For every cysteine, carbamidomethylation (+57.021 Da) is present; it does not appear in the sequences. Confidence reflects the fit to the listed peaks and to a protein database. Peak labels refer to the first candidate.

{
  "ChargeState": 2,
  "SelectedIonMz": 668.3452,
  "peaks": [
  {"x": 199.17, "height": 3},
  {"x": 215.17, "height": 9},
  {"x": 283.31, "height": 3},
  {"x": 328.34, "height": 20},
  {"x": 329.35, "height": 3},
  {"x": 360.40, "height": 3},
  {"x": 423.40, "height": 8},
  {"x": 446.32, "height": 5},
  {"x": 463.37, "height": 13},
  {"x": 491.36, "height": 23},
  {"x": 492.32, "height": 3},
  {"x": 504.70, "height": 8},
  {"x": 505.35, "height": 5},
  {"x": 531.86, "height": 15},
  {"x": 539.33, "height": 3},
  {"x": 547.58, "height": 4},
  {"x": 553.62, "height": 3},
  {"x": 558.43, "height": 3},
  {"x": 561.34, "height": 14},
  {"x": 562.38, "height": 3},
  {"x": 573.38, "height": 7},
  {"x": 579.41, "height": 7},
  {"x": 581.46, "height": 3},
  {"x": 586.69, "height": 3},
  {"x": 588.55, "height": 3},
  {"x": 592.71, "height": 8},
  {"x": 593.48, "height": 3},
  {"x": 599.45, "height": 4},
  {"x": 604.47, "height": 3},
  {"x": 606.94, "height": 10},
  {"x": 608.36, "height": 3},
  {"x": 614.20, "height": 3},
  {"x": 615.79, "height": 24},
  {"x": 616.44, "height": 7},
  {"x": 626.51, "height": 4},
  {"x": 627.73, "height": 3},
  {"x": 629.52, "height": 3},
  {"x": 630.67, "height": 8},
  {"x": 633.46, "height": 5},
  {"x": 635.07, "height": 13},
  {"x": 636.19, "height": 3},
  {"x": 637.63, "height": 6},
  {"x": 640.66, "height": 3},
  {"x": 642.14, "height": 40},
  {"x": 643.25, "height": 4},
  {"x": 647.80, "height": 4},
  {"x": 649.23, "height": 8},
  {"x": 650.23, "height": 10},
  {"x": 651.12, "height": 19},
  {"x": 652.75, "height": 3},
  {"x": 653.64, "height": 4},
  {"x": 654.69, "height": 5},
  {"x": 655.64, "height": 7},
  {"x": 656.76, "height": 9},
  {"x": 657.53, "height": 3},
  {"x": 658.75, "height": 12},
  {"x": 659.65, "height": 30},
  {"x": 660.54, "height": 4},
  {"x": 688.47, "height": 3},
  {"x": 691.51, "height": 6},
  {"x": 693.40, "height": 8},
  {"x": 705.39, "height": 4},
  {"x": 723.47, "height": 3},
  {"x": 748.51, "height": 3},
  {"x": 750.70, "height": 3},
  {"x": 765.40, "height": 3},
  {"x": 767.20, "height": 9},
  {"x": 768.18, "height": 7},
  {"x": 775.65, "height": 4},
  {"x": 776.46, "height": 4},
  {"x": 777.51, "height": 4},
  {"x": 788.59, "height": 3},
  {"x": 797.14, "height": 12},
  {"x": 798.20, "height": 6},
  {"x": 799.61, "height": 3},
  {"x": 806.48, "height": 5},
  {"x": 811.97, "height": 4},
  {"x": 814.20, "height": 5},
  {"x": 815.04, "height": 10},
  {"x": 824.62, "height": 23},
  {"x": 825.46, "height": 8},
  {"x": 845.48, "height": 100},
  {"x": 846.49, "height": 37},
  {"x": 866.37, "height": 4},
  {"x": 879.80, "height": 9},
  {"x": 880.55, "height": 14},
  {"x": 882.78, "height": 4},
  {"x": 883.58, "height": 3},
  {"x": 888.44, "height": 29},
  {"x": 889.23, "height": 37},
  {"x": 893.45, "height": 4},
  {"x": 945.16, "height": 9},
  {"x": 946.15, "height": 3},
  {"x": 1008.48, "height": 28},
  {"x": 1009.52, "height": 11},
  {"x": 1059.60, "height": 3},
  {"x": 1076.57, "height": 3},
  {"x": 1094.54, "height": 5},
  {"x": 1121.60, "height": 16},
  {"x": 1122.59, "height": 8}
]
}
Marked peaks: 649.23 is y5; 845.48 is y7 +PV; 423.40 is y7(2+); 1008.48 is y8 +Y; 504.70 is y8(2+); 1121.60 is y9 +L; 561.34 is y9(2+); 215.17 is b2 +TL; 328.34 is b3 +L; 491.36 is b4 +Y; 463.37 is a4; 659.65 is precursor-H2O(2+); 492.32 is b4 13C; 846.49 is y7 13C; 1009.52 is y8 13C; 1122.59 is y9 13C
What it could be:
1. TLLYPVSEEER (prob. 0.98)
Modifications: none | Elemental formula: C59H94N14O21 | Calculated monoisotopic mass: 1334.6718 Da | Mass error: +3.0 ppm | Intensity explained: 37% | Bonds covered: 4 of 10 | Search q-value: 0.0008 | Order not fixed by the main ion series: T1-L2, P5-V6, S7-R11

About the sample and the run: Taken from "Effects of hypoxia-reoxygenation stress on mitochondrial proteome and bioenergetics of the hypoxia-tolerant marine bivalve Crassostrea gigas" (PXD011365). The sample originates from Magallana gigas. The sample: material: gill mitochondria; extract: phosphoprotein-enriched mitochondrial proteins. The enzyme used for digestion was trypsin. The fragment scans are low resolution (about ±0.5 m/z).